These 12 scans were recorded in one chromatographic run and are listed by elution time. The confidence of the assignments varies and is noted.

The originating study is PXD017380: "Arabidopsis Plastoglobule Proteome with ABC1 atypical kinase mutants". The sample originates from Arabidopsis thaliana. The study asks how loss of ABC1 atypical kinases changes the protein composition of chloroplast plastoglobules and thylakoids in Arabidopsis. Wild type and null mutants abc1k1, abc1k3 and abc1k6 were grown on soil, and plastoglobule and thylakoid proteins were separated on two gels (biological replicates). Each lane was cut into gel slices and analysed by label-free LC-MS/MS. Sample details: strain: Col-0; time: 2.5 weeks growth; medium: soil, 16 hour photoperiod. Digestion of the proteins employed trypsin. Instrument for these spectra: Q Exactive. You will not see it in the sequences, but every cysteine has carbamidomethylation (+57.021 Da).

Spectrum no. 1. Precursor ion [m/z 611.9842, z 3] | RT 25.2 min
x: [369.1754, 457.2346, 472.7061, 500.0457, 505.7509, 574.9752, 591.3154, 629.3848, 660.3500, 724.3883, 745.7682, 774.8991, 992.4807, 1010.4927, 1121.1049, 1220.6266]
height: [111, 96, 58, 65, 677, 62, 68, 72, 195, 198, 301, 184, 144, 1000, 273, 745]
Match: EGVTGAVPIPHADEGKEK
Confidence in the match: high, 90%
Calculated monoisotopic mass: 1832.9268 Da | Share of listed intensity explained: 77% | Neutral mass: 1832.931 Da
Ion assignments: 1010.4927: y(9); 1220.6266: y(11); 505.7509: y(9)^2; 724.3883: y(14)^2; 660.3500: y(12)^2; 774.8991: y(15)^2; 992.4807: y(9)-H2O; 369.1754: b(4)-H2O

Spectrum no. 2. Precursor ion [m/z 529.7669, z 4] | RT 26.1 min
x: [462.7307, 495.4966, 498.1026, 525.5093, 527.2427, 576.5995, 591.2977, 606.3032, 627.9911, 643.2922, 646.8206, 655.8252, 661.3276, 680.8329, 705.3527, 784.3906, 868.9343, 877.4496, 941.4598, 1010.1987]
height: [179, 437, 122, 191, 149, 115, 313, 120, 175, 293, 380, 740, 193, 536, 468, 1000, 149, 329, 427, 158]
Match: HPGASVGTVEKEYRDEVSR
Confidence in the match: very high, 99%
Calculated monoisotopic mass: 2115.0345 Da | Share of listed intensity explained: 71% | Neutral mass: 2115.038 Da
Ion assignments: 784.3906: y(13)^2; 655.8252: y(10)^2; 705.3527: y(11)^2; 941.4598: y(17)^2; 646.8206: y(10)-H2O^2; 877.4496: y(15)^2; 591.2977: y(9)^2; 525.5093: parent-NH3^4; 462.7307: y(7)^2; 627.9911: y(17)^3; 868.9343: y(15)-NH3^2; 527.2427: y(8)^2; 606.3032: b(7)

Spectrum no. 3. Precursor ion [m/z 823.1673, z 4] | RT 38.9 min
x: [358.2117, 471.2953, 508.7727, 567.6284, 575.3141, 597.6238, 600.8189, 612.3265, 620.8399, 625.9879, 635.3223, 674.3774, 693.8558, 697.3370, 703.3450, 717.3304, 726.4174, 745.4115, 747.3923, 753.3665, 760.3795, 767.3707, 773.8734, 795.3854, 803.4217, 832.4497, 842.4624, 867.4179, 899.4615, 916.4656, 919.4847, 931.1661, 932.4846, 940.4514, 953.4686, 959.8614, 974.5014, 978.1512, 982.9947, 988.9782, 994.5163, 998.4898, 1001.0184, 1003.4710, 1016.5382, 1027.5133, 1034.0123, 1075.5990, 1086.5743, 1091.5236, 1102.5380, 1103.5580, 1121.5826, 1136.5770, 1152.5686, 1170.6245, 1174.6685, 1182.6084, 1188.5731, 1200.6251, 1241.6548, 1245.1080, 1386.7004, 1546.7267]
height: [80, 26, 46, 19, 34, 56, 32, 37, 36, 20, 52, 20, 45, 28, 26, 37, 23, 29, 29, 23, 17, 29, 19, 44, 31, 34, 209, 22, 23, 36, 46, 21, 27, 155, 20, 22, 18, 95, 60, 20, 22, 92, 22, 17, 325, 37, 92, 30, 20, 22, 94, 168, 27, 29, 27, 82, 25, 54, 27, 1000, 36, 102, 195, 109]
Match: LPFLSGSVDAVHAGAALHCWPSPSSAVAEISR
Confidence in the match: very high, 99%
Calculated monoisotopic mass: 3288.6350 Da | Share of listed intensity explained: 72% | Neutral mass: 3288.640 Da
Ion assignments: 1200.6251: y(12); 1016.5382: y(10); 1386.7004: y(13); 1103.5580: y(11); 940.4514: y(28)^3; 1546.7267: y(14); 1245.1080: y(24)^2; 978.1512: y(29)^3; 1102.5380: y(21)^2; 998.4898: y(19)^2; 1034.0123: y(20)^2; 358.2117: b(3); 1182.6084: y(12)-H2O; 635.3223: b(19)^3; 508.7727: y(10)^2; 919.4847: y(9); 693.8558: y(13)^2; 612.3265: b(12)^2; 916.4656: b(9); 575.3141: y(5); 832.4497: y(8); 600.8189: y(12)^2; 747.3923: b(16)^2; 745.4115: y(7); 697.3370: b(20)^3; 471.2953: b(4); 1086.5743: b(11); 674.3774: y(6); 773.8734: y(14)^2

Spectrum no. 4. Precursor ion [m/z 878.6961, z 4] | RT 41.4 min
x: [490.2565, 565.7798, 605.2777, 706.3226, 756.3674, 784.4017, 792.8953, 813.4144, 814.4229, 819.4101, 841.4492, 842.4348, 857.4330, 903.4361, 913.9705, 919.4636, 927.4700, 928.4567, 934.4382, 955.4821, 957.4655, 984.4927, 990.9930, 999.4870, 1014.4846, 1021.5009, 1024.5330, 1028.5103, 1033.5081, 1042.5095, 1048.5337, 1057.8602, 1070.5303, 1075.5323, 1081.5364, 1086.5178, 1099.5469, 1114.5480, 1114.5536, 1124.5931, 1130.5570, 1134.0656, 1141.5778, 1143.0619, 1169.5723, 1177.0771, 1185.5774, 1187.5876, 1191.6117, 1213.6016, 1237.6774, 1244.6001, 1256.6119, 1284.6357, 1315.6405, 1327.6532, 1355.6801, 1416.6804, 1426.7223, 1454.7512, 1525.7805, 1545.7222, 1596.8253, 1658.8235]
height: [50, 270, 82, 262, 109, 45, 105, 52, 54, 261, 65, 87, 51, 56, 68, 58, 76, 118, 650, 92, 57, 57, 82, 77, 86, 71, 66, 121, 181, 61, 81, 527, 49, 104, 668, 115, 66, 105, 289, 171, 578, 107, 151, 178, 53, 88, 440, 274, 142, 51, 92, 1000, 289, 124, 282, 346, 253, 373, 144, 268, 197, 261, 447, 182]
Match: GLVASVDDLERAEVAAKELETAGGPVDLTDDLDK
Confidence in the match: very high, 99%
Calculated monoisotopic mass: 3510.7577 Da | Share of listed intensity explained: 67% | Neutral mass: 3510.755 Da
Ion assignments: 1244.6001: y(12); 1081.5364: y(31)^3; 934.4382: y(8); 1130.5570: y(10); 1057.8602: y(30)^3; 1596.8253: b(16); 1416.6804: y(14); 1114.5536: y(32)^3; 1315.6405: y(13); 1187.5876: y(11); 565.7798: y(10)^2; 1454.7512: b(14); 706.3226: y(6); 1545.7222: y(15); 819.4101: y(7); 1355.6801: b(13); 1525.7805: b(15); 1658.8235: y(16); 1033.5081: y(9); 1426.7223: y(27)-H2O^2; 1191.6117: b(24)^2; 605.2777: y(5); 1048.5337: b(20)^2; 999.4870: b(10); 927.4700: b(18)^2; 957.4655: y(27)^3; 1169.5723: y(11)-H2O; 490.2565: y(4); 1070.5303: y(21)-NH3^2

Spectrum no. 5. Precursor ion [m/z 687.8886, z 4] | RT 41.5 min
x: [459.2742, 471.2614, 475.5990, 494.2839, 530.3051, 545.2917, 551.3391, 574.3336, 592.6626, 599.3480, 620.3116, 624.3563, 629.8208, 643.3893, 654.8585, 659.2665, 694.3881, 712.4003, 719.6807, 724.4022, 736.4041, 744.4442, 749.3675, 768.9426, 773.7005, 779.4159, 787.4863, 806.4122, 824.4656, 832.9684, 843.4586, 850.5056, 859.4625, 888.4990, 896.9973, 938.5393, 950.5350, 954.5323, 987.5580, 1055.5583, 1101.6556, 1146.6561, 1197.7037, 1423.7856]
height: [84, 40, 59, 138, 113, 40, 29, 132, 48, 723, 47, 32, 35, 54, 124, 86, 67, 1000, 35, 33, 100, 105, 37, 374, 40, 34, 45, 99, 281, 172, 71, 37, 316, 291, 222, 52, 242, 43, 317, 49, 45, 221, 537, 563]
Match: GLLGQATTTLQQLPEPIKDTLANGLR
Confidence in the match: high, 90%
Calculated monoisotopic mass: 2747.5181 Da | Share of listed intensity explained: 72% | Neutral mass: 2747.525 Da
Ion assignments: 712.4003: y(13)^2; 599.3480: y(11)^2; 1423.7856: y(13); 1197.7037: y(11); 768.9426: y(14)^2; 987.5580: y(9); 859.4625: y(8); 824.4656: y(15)-NH3^2; 896.9973: y(16)^2; 832.9684: y(15)^2; 494.2839: y(9)^2; 530.3051: y(5); 744.4442: y(7); 459.2742: y(4); 843.4586: b(9); 643.3893: y(6); 938.5393: b(10)-H2O; 724.4022: b(8)-H2O

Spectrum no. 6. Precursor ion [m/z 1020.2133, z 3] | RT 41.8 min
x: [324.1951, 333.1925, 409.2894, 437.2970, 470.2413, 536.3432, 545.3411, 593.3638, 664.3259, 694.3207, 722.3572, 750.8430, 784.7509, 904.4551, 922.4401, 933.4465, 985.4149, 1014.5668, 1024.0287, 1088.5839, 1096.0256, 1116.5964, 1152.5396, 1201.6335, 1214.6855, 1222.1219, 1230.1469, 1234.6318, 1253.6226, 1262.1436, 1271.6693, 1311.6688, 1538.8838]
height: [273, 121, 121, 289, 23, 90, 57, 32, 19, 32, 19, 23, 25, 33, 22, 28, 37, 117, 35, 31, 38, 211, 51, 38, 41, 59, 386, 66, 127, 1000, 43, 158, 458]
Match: [-17.0265]-QIVLVGSM[+15.9949]GGTNINHPLNSIGNANILVWK
Confidence in the match: high, 90%
Calculated monoisotopic mass: 3057.6070 Da | Share of listed intensity explained: 75% | Neutral mass: 3057.618 Da
Ion assignments: 1262.1436: y(24)^2; 1538.8838: y(14); 1230.1469: y(24)-CH4SO^2; 324.1951: b(3); 1116.5964: y(21)^2; 1311.6688: y(25)^2; 1253.6226: y(24)-NH3^2; 333.1925: y(2); 1014.5668: y(9); 536.3432: b(5); 545.3411: y(4); 1214.6855: y(11); 593.3638: b(6)

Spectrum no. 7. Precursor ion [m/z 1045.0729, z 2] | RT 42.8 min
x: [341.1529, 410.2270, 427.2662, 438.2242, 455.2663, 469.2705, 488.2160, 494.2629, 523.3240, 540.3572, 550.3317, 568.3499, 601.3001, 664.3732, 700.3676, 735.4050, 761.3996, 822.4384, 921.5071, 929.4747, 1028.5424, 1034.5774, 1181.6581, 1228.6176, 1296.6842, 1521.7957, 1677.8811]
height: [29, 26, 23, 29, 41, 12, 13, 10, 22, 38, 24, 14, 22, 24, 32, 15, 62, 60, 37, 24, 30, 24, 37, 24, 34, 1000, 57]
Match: LIGQGVPQDFLVSAAVAEFK
Confidence in the match: very high, 99%
Calculated monoisotopic mass: 2088.1255 Da | Share of listed intensity explained: 84% | Neutral mass: 2088.131 Da
Ion assignments: 1521.7957: y(14); 761.3996: y(14)^2; 822.4384: y(8); 1677.8811: y(16); 921.5071: y(9); 1181.6581: y(11); 1296.6842: y(12); 700.3676: int(PQDFLV); 550.3317: b(6)-H2O; 664.3732: y(6); 1034.5774: y(10); 601.3001: int(PQDFL); 735.4050: y(7); 568.3499: b(6); 488.2160: int(PQDF); 469.2705: b(5); 494.2629: y(4)

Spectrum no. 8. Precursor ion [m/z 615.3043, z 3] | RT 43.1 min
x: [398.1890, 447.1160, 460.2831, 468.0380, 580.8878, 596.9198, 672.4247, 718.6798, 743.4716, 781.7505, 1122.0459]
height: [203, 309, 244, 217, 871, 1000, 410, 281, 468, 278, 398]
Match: SYGLSDEDFSAVIEALK
Confidence in the match: low, 60%
Neutral mass: 1842.891 Da
Ion assignments: 743.4716: y(7); 672.4247: y(6); 460.2831: y(4)

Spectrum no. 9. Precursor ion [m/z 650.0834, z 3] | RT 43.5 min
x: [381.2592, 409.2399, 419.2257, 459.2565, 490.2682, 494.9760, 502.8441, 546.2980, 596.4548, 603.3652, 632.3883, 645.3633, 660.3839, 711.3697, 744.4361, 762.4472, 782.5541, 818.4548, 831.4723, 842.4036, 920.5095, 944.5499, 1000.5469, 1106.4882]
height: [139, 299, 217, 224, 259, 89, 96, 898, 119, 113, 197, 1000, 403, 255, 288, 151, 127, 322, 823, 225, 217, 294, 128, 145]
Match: [-17.0265]-QIALLKLKLLSVVSGLNR
Confidence in the match: high, 90%
Calculated monoisotopic mass: 1947.2245 Da | Share of listed intensity explained: 53% | Neutral mass: 1947.228 Da
Ion assignments: 645.3633: y(6); 546.2980: y(5); 831.4723: y(8); 409.2399: b(4); 944.5499: y(9); 744.4361: y(7); 502.8441: b(9)^2

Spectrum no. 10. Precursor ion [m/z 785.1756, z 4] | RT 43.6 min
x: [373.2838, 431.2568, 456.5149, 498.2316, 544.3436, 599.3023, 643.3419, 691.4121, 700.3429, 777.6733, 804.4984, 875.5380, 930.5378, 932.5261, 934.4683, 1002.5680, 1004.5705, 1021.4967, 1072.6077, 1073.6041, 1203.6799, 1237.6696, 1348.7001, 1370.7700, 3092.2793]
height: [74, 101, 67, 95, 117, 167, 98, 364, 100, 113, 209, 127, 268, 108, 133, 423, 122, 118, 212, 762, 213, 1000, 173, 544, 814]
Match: AEISELITQLESKNPTPAPNEALFLLNGK
Confidence in the match: high, 90%
Calculated monoisotopic mass: 3136.6656 Da | Share of listed intensity explained: 17% | Neutral mass: 3136.673 Da
Ion assignments: 691.4121: y(6); 804.4984: y(7); 875.5380: y(8); 1004.5705: y(9); 544.3436: y(5); 431.2568: y(4); 643.3419: b(6)

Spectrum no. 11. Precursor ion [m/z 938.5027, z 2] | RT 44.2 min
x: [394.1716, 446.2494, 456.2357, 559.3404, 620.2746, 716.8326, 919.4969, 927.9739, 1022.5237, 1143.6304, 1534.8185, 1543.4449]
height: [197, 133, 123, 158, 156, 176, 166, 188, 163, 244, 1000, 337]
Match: VEIYDLEENLVIDLAK
Confidence in the match: low, 60%
Neutral mass: 1874.991 Da
Ion assignments: 1534.8185: y(13); 1143.6304: y(10); 559.3404: y(5)

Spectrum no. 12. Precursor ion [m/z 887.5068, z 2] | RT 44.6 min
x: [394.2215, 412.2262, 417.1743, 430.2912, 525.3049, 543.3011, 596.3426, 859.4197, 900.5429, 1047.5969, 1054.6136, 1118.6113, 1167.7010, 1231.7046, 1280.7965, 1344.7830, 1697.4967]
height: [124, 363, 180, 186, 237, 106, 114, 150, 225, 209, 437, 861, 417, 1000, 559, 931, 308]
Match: GSATIILAM[+15.9949]LEEVGILK
Confidence in the match: high, 90%
Calculated monoisotopic mass: 1772.9958 Da | Share of listed intensity explained: 70% | Neutral mass: 1772.999 Da
Ion assignments: 1231.7046: y(11); 1344.7830: y(12); 1118.6113: y(10); 1054.6136: y(10)-CH4SO; 1167.7010: y(11)-CH4SO; 412.2262: b(5)-H2O; 525.3049: b(6)-H2O; 900.5429: y(8)